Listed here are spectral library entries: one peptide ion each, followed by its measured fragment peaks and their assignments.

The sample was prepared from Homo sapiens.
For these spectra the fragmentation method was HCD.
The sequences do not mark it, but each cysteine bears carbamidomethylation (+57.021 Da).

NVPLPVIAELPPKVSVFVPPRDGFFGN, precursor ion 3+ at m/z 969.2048
120.081 7 immonium F
124.075 3
126.055 5
127.086 10
129.102 3
133.060 4 y(1)
138.055 9
141.102 14
159.091 1
166.086 10
168.065 4
169.097 20
169.133 12 int. VP-CO
183.112 1
183.149 31 int. PL-CO
186.075 3
186.123 100 a(2)
190.081 2 y(2)
197.128 16 int. VP
204.086 8
211.143 21 int. PL
214.118 25 b(2)
216.097 3
226.154 2 int. PK
230.083 2
234.144 3
247.110 8
274.091 3
297.156 7
308.196 4 int. PLP
310.212 14 int. VPL
311.170 8 b(3)
311.210 2
314.171 5 int. IAE
318.147 7
323.207 8 int. PPK
366.139 3
379.268 3
381.249 6 int. PVIA
397.207 3
407.265 15 int. VPLP
417.214 1
466.241 1 int. PPRD
484.238 7
492.351 1
503.739 11 y(9)^2
509.308 2 int. PPKVS
510.292 15 int. PVIAE
520.349 5 int. PLPVI
590.365 2
591.386 6 int. PLPVIA
595.381 3
608.376 6 int. PPKVSV
623.374 19 int. PVIAEL
720.427 15
737.435 1
755.443 7
783.388 3
805.514 3
833.514 15
834.936 1
854.513 16
909.424 4 y(8)
921.980 6 y(17)-NH3^2
930.488 18 y(17)^2
931.971 3
967.592 1
987.035 3 y(18)^2
989.448 11 y(9)-NH3
1006.471 45 y(9)
1043.537 2
1087.074 5 y(20)^2
1088.557 3
1105.541 8 y(10)
1143.616 3 y(21)^2
1147.136 1
1172.574 1
1193.649 1
1201.637 1
1231.746 1
1233.163 5 y(23)-NH3^2
1241.688 12 y(23)^2
1242.177 23
1252.603 8 y(11)
1259.622 6
1338.227 4 y(25)-NH3^2
1346.752 12 y(25)^2
1347.248 22 y(25)^2 M+1
1351.658 1
1372.693 2
1438.710 7 y(13)
1476.874 2
1496.722 2
1537.776 2 y(14)
1668.841 3
1688.028 1
1763.935 4
1842.960 4 y(17)-NH3
1859.981 19 y(17)
1973.074 1 y(18)
Probability: 0.99

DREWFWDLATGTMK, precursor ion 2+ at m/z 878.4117
120.081 27 immonium F
129.102 37 y(1)-H2O
130.086 23 y(1)-NH3
136.076 12
147.113 44 y(1)
155.081 16
157.097 15
159.091 7 immonium W
175.119 14
183.113 4
187.071 4
199.180 15
201.122 6 int. DL-CO
227.176 5
229.118 5 int. DL
240.170 5
242.113 6
244.092 6
255.108 16 b(2)-NH3
272.135 5 b(2)
278.153 44 y(2)
286.139 28
326.169 7
379.200 17 y(3)
384.151 6 b(3)-NH3
391.076 6
392.144 11
401.176 5 b(3)
405.216 5
418.211 6 y(4)-H2O
436.221 39 y(4)
502.105 20
518.219 8 b(7)^2
519.247 6
537.271 47 y(5)
570.226 5 b(4)-NH3
573.142 16
574.764 8 b(8)^2
587.260 6 b(4)
608.308 22 y(6)
622.294 7
650.283 5
651.284 6
702.184 6
706.659 5
721.390 49 y(7)
734.327 20 b(5)
759.212 5
763.361 6
769.362 21
812.387 6 y(13)-NH3^2
820.897 59 y(13)^2
836.412 18 y(8)
847.384 7
856.368 5
856.910 12
859.383 18
860.393 27
860.907 5
861.383 6
869.405 50 prec-H2O^2
880.424 5
882.441 27
892.411 5 a(6)
920.410 25 b(6)
937.437 5
943.443 5
981.510 5
982.951 7
989.459 5
1005.494 14
1006.492 14
1022.494 16 y(9)
1035.434 100 b(7)
1038.531 21
1104.554 5
1105.565 19
1148.512 33 b(8)
1167.574 6
1169.560 7 y(10)
1192.556 5
1201.554 5 b(9)-H2O
1219.553 57 b(9)
1267.629 6
1268.632 12
1276.570 6
1292.616 5
1294.626 6
1302.582 7 b(10)-H2O
1320.603 20 b(10)
1355.657 5 y(11)
1369.673 16
1377.627 18 b(11)
1378.603 7
1434.658 6
1450.682 15 a(12)
1460.675 15 b(12)-H2O
1461.697 7
1478.679 20 b(12)
1609.709 16 b(13)
Probability: 0.99

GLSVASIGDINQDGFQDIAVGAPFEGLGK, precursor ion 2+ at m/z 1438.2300
201.124 7 int. LS
204.086 6
204.134 11 y(2)
207.256 2
207.292 18
240.135 8 b(3)-H2O
258.145 13 b(3)
286.140 10 int. IGD
302.687 4
339.202 10 b(4)-H2O
353.219 3
361.198 19
369.177 6
374.172 6 int. PFE
374.240 20 y(4)
381.123 3
387.187 11
400.256 3
422.240 8
440.255 3
468.245 8
479.259 7
486.254 6 y(5)-NH3
497.268 11 b(6)-H2O
503.284 13 y(5)
515.282 3 b(6)
521.306 6
524.261 29
539.286 7
544.274 8 int. PFEGL
557.290 6
567.188 5
595.299 36
610.354 9 b(7)-H2O
638.221 3
643.267 3
650.349 6 y(6)
666.334 44
672.334 3
729.379 9 y(7)-H2O
747.403 100 y(7)
756.347 3
779.419 50
782.390 3 b(9)-H2O
800.420 5 b(9)
818.444 15 y(8)
819.434 6
875.462 91 y(9)
878.488 19
895.487 3 b(10)-H2O
919.400 2
937.411 7
949.529 18
974.531 36 y(10)
975.521 8
990.434 3
1008.446 3
1045.566 42 y(11)
1078.563 13
1088.496 3
1123.470 5
1158.667 16 y(12)
1159.639 7
1203.534 3
1207.619 13
1273.689 13 y(13)
1274.657 7
1335.666 14
1373.613 3
1384.692 3 y(14)-NH3
1385.720 2
1401.722 7 y(14)
1422.703 31
1501.686 3
1535.780 16
1536.765 9
1605.826 20 y(16)
1657.822 7
1658.836 9
1695.799 8
1720.848 10 y(17)
1752.840 32
1831.865 6 y(18)-NH3
1849.863 5
1867.871 25
1868.847 20
1938.911 35
1962.974 15 y(19)
2076.015 3 y(20)
2101.948 8
2159.012 22
2159.985 23
2191.058 3 y(21)
2248.103 20 y(22)
2249.050 18
2319.063 14
2319.969 14
2390.036 11
2448.215 2 y(24)
2449.223 5 y(24) M+1
Probability: 0.99

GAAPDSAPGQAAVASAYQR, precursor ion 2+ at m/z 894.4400
129.067 2 b(2)
155.082 2 int. PG
175.120 3 y(1)
200.104 3 b(3)
213.088 12 int. PD
230.114 2 int. ASA
269.126 4
282.109 6 int. PDS-H2O
283.141 6 int. PGQ
284.123 4 int. APD
287.137 1
295.141 2
300.120 13 int. PDS
303.178 2 y(2)
317.147 3
323.136 2
325.151 2
340.162 3
343.163 2
353.147 7
354.183 3
358.174 4
371.158 9 int. APDS
424.185 2
425.220 3
428.180 2
437.216 2
442.194 3
465.210 2
466.247 3 y(3)
468.212 2 int. PDSAP
471.222 2 a(6)
481.205 5 b(6)-H2O
499.216 8 b(6)
524.256 2
524.282 2 int. PGQAAV
534.234 2
537.281 4 y(4)
542.259 9 a(7)
552.244 9 b(7)-H2O
570.254 15 b(7)
609.817 14 y(12)^2
624.313 8 y(5)
645.337 3 y(13)^2
653.291 2
695.351 18 y(6)
724.330 2 b(9)
785.883 2 y(16)-H2O^2
786.387 3 y(16)-H2O^2 M+1
794.418 9 y(7)
794.892 18 y(16)^2
795.396 22 y(16)^2 M+1
830.414 3 y(17)^2
830.913 4 y(17)^2 M+1
865.456 11 y(8)
885.935 2 prec-NH3^2
936.493 14 y(9)
1064.550 2 y(10)
1121.572 6 y(11)
1201.607 4 y(12)-NH3
1202.594 3
1218.629 100 y(12)
1289.662 7 y(13)
1376.691 5 y(14)
1491.735 2 y(15)
1492.713 1
1588.777 2 y(16)
1589.786 2 y(16) M+1
Probability: 0.99